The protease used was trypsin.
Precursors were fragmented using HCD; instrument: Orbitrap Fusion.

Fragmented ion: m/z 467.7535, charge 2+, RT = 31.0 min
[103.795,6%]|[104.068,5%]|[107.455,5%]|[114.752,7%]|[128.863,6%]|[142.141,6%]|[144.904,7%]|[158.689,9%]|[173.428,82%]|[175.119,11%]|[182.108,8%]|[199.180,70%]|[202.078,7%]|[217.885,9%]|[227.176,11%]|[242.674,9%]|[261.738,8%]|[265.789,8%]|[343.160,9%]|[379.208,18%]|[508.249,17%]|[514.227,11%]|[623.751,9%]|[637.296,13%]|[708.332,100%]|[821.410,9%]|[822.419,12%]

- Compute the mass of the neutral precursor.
  In daltons, 933.492, from (m/z − 1.00728) × 2.

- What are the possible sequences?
  IIAEEGFR
Confidence: confident
Runners-up: none

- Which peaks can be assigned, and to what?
  175.119 = y(1); 379.208 = y(3); 508.249 = y(4); 637.296 = y(5); 708.332 = y(6); 821.410 = y(7); 227.176 = b(2); 199.180 = a(2)

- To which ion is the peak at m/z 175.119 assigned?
  What appears at m/z 175.119 is y(1), namely the last residue (R), charge 1+.

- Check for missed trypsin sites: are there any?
  Zero missed sites.